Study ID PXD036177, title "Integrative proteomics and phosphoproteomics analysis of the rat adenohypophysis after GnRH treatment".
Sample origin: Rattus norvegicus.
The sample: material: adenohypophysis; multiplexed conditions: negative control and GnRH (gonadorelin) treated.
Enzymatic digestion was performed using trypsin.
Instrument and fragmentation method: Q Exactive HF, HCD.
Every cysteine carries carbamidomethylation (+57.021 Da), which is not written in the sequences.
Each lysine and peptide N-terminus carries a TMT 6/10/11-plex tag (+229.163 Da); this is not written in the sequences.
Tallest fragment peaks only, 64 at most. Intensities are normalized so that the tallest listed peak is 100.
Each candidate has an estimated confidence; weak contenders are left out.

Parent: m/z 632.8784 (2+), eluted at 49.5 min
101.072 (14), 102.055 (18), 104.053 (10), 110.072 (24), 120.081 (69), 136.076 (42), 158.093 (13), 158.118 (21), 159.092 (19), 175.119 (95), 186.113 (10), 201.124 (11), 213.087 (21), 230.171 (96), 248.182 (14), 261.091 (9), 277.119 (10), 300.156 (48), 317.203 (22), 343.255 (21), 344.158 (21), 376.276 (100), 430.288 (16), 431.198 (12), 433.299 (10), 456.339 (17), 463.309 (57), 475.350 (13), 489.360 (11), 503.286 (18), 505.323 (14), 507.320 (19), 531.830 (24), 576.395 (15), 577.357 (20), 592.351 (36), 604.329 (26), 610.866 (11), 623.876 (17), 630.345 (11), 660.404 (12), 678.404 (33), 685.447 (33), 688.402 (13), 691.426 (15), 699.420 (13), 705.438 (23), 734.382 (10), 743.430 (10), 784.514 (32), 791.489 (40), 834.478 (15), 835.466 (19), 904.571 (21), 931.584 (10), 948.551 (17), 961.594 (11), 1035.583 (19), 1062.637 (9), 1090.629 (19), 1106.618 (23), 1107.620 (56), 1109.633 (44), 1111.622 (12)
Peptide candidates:
1. SLFTLLGER, probability 99%
Chemical formula: C55[13C]4H98N13[15N]O16 | Calculated mass: 1263.7390 Da | Mass error: +2.6 ppm | Intensity explained: 40% | Bond coverage: 8 of 8 | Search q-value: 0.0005 | Organism: Rattus norvegicus
Peak identities: y1 (175.119) | y6 (688.402) | y7 (835.466) | y8 (948.551) | b1 (317.203) | b2 (430.288) | b3 (577.357) | b4 (678.404) | b5 (791.489) | b6 (904.571) | b7 (961.594) | b8 (1090.629) | y1-NH3 (158.093) | y3-NH3 (344.158) | a8 (1062.637) | prec-H2O++ (623.876) | int LGE (300.156) | imm. E (102.055) | imm. F (120.081) | whole tag (230.171)